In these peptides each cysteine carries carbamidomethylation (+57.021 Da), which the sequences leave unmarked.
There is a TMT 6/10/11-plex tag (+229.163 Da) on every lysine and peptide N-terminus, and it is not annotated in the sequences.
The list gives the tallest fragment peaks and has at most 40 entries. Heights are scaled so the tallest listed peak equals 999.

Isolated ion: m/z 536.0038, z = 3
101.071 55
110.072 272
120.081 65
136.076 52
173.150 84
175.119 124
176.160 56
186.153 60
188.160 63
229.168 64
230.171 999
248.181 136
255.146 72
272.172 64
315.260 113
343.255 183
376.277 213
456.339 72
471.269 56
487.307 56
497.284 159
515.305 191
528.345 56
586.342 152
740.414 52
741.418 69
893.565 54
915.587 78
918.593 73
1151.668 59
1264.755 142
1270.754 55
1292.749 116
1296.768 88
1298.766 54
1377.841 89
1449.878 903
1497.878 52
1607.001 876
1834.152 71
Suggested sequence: LLQECKK [strong]
Formula: C63[13C]12H131N14[15N]3O18S | Calculated mass: 1604.9892 Da | Precursor mass error: +0.2 ppm | From protein: NAD-dependent protein deacetylase sirtuin-1 (SIRT1, Q96EB6) | Location: 249-255 | Precursor neutral mass: 1604.990 Da | Order taken from the database: Q3-E4, C5-K6
Labelled peaks: {"230.171": "whole tag", "376.277": "y1+", "343.255": "b1+", "315.260": "a1+", "456.339": "b2+", "101.071": "Imm-Q", "893.565": "y3+"}

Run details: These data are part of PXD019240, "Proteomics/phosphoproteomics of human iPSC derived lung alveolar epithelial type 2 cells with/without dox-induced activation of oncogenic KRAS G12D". Organism(s): Homo sapiens. Experimental condition: strain: iPSC line with NKX2-1 GFP and SFTPC tdTomato reporters; material: iPSC-derived alveolar epithelial type 2 cells; genotype: doxycycline-inducible KRAS G12D in AAVS1; extract: whole proteome; tmt mix: doxycycline vs vehicle. Digestion: trypsin. Run on Q Exactive HF-X. Fragment m/z values are singly charged equivalents where a charge could be assigned, and as recorded otherwise.